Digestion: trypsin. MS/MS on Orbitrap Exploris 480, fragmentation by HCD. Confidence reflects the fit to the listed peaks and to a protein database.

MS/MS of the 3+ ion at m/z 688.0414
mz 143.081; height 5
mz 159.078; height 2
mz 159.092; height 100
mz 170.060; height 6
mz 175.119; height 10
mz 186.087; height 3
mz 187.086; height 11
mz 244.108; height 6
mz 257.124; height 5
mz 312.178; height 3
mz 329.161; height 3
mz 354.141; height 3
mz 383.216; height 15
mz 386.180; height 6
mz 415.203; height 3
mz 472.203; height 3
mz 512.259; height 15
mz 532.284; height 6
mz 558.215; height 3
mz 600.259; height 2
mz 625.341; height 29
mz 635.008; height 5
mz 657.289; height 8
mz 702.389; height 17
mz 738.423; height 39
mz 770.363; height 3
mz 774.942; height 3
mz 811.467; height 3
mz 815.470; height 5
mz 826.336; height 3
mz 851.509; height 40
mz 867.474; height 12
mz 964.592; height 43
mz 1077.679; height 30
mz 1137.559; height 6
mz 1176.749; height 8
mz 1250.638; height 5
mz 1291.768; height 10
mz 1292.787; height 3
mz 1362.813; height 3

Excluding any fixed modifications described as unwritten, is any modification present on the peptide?
No reportable modification.

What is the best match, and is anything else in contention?
AAWGGAADADVILLLIEAHR - very high, 99%

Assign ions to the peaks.
143.081: b2; 159.092: immonium W; 175.119: y1; 186.087: int GGA; 244.108: int WG; 257.124: int GGAA; 312.178: y2; 329.161: b3; 383.216: y3; 386.180: b4; 512.259: y4; 625.341: y5; 738.423: y6; 774.942: y14²⁺; 851.509: y7; 867.474: y17²⁺; 964.592: y8; 1077.679: y9; 1176.749: y10; 1291.768: y11; 1362.813: y12
Looks chimeric with: NWGHPELVGFLIGLSQAAR [z=3] - 532.284: y5; 702.389: y7; 815.470: y8; 1250.638: b11